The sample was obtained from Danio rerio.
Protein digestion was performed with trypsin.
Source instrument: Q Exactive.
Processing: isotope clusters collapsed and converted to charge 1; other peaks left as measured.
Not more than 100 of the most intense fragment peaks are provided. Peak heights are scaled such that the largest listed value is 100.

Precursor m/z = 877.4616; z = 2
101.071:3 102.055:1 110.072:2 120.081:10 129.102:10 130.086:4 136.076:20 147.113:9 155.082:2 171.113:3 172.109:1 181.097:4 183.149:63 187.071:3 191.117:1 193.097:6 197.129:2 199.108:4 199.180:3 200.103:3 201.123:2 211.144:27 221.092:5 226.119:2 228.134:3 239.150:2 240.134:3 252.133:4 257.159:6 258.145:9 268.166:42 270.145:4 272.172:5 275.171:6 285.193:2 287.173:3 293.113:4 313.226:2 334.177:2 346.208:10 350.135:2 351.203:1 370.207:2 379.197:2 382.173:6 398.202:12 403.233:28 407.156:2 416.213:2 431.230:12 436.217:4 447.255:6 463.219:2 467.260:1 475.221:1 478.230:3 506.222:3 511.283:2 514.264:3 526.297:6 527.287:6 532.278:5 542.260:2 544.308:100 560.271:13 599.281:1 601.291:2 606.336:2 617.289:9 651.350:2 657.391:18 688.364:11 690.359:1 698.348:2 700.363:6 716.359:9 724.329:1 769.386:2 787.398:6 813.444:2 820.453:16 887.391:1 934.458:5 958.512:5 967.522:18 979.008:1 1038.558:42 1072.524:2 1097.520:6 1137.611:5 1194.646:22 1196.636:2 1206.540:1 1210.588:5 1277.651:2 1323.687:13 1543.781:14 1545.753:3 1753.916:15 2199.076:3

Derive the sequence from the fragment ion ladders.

Converting the precursor at m/z 877.4616 (2+) to neutral mass gives 1752.909 Da.

y series, C-terminal residue first, counted from water plus a proton (19.018):
y1 147.113: +128.095 = K
y2 275.171: +128.058 = Q
y3 346.208: +71.037 = A
y4 447.255: +101.047 = T
y5 544.308: +97.053 = P
y6 657.391: +113.083 = L/I
y7 820.453: +163.062 = Y
y8 967.522: +147.069 = F
y9 1038.558: +71.036 = A
y10 1137.611: +99.053 = V
y11 1194.646: +57.035 = G
y12 1323.687: +129.041 = E
y14 1543.781: +220.094 = possibly G + Y (order not shown)
Intact peptide (MH+) less the final y ion: 210.13 = possibly L/I + P (order not shown)

Series: b; read from: N-terminus; start: a proton (1.007):
b2 211.144: +210.137 = possibly L/I + P (order not shown)
b3 268.166: +57.022 = G
b4 431.230: +163.064 = Y
b5 560.271: +129.041 = E
b6 617.289: +57.018 = G
b7 716.359: +99.070 = V
b8 787.398: +71.039 = A
b9 934.458: +147.060 = F
b10 1097.520: +163.062 = Y

These singly charged ions give only part of the sequence: <gap 210.137>GYEGVAFYLPTAQK. Any L could be I.

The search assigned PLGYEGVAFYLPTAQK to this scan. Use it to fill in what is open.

The gap of 210.137 is PL, calculated 210.137.
Total: 1752.909 Da calculated, 1752.909 Da from the precursor.

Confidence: near certain, 99%
Marked peaks:
  147.11 y1
  275.17 y2
  346.21 y3
  447.26 y4
  544.31 y5
  657.39 y6
  820.45 y7
  967.52 y8
  1038.56 y9
  1137.61 y10
  1194.65 y11
  1323.69 y12
  1543.78 y14
  211.14 b2
  268.17 b3
  431.23 b4
  560.27 b5
  617.29 b6
  716.36 b7
  787.40 b8
  934.46 b9
  1097.52 b10
  129.10 y1-H2O
  130.09 y1-NH3
  257.16 y2-H2O
  258.15 y2-NH3
  526.30 y5-H2O
  527.29 y5-NH3
  542.26 b5-H2O
  599.28 b6-H2O
  698.35 b7-H2O
  769.39 b8-H2O
  183.15 a2
  403.23 a4
  532.28 a5
  688.36 a7
  1753.92 precursor
  171.11 internal-LG
  172.11 internal-AQ-CO
  181.10 internal-PT-H2O
  187.07 internal-EG
  193.10 internal-GY-CO
  199.11 internal-PT
  200.10 internal-AQ
  221.09 internal-GY
  228.13 internal-GVA
  252.13 internal-PTA-H2O
  270.15 internal-PTA
  293.11 internal-YE
  334.18 internal-LGY
  350.14 internal-GYE
  382.17 internal-AFY
  398.20 internal-PTAQ
  407.16 internal-GYEG
  463.22 internal-LGYE
  101.07 Imm-Q
  102.06 Imm-E
  120.08 Imm-F
  136.08 Imm-Y